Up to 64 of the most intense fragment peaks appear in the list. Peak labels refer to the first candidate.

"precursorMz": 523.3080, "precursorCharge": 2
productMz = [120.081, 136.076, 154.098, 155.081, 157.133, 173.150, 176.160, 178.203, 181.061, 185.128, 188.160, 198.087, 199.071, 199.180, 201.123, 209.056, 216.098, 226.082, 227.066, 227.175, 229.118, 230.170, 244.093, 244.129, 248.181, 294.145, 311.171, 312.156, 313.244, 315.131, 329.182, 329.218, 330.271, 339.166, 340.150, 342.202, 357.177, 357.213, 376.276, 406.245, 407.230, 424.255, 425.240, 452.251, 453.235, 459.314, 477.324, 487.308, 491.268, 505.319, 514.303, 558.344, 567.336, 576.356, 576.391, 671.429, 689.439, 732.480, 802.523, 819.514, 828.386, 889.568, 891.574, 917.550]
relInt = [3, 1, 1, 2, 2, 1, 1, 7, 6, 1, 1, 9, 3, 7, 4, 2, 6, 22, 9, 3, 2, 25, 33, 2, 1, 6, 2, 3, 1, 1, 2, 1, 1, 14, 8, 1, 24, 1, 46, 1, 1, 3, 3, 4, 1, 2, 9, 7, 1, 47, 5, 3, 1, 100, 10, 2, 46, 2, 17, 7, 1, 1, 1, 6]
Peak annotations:
y1 +K[TMT6plex]: 376.28
y2 +E: 505.32
y3 +A: 576.36
y4 +L: 689.44
y5 +L: 802.52
y6 +D: 917.55
b2 +QD: 244.09
b3 +L: 357.18
y2-H2O: 487.31
y3-H2O: 558.34
y4-H2O: 671.43
b2-H2O: 226.08
b2-NH3: 227.07
b3-H2O: 339.17
b3-NH3: 340.15
b4-H2O: 452.25
b4-NH3: 453.24
a2: 216.10
a3: 329.18
precursor-H2O++: 514.30
int LA-CO: 157.13
int LA: 185.13
int LL-CO: 199.18
int DL-CO: 201.12
int LL: 227.18
int DL: 229.12
int DLL: 342.20
cleaved tag: 230.17
Putative IDs:
1) QDLLAEK[TMT6plex] (confidence 99%)
Cleavages seen: 6 of 6
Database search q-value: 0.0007
Protein: Guanine nucleotide-binding protein G(s) subunit alpha isoforms XLas (Gnas, Q6R0H7)
Protein's organism: Mus musculus
Measured neutral mass: 1044.601 Da

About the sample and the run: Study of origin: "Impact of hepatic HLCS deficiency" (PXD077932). Sample: Mus musculus. Recorded for this sample: run type: fraction series; material: liver; genotype: Hlcs floxed; time: 24 h fasted; tmt mix: eGFP-injected control and iCre-injected Hlcs liver knockout; fraction: 9. Cleavage enzyme: trypsin. Fragmentation by HCD; spectra measured on Orbitrap Fusion Lumos.